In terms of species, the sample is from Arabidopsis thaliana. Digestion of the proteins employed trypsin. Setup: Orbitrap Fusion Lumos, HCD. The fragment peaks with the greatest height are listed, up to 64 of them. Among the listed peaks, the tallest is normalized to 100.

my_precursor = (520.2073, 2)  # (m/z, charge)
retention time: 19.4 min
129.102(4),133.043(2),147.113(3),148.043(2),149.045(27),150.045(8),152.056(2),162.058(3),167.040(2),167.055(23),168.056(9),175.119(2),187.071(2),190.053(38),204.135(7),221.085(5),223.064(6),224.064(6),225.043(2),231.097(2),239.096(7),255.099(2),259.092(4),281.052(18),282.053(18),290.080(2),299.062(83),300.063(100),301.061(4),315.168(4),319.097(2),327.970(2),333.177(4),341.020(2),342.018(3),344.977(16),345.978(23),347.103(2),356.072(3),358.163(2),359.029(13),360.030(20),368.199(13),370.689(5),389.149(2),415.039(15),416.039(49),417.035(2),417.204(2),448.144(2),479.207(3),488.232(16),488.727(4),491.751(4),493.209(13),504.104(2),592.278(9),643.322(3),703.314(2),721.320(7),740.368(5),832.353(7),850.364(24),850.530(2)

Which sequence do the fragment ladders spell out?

The precursor ion (m/z 520.2073, charge 2+) has a neutral mass of 1038.400 Da.

Reading the y ions from the C-terminus, with water plus a proton (19.018) as the start:
y1 147.113: +128.095 = K
y2 204.135: +57.022 = G
y3 333.177: +129.042 = E
y4 493.209: +160.032 = C(+57.02)
y5 592.278: +99.069 = V
y6 721.320: +129.042 = E
y7 850.364: +129.044 = E
Gap between the last y ion and the whole peptide (MH+): 189.04 = M(+15.99) with the terminal +42.01

In the b series, reading runs from the N-terminus and begins at a proton (1.007):
b1 190.053: +189.046 = M(+15.99) with the terminal +42.01
b2 319.097: +129.044 = E
b3 448.144: +129.047 = E

Peptide match [Acetyl]-M[Oxidation]EEVC[Carbamidomethyl]EGK; calc. mass 1038.400 Da.

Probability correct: 99%
Peak labels:
147.11 → y(1) +K
204.14 → y(2) +G
333.18 → y(3) +E
493.21 → y(4) +C[Carbamidomethyl]
592.28 → y(5) +V
721.32 → y(6) +E
850.36 → y(7) +E
190.05 → b(1) +[Acetyl]-M[Oxidation]
319.10 → b(2) +E
448.14 → b(3) +E
129.10 → y(1)-H2O
315.17 → y(3)-H2O
703.31 → y(6)-H2O
832.35 → y(7)-H2O
255.10 → b(2)-CH4SO
162.06 → a(1)
133.04 → immonium C(cam)